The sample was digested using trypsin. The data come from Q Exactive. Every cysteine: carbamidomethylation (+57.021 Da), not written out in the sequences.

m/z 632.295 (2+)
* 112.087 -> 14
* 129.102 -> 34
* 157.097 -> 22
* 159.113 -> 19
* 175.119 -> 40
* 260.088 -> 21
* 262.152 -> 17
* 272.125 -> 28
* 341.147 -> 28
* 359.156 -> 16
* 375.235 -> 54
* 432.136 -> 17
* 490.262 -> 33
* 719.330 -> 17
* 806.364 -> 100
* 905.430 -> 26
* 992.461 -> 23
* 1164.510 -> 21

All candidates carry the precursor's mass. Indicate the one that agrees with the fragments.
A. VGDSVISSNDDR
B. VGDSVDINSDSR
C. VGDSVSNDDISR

C fits best.

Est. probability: 0.99
Peaks accounted for:
112.087 → imm. R-NH3
129.102 → a2
157.097 → b2
175.119 → y1
260.088 → int GDS
262.152 → y2
272.125 → b3
341.147 → b4-H2O
359.156 → b4
375.235 → y3
432.136 → int SNDD
490.262 → y4
719.330 → y6
806.364 → y7
905.430 → y8
992.461 → y9
1164.510 → y11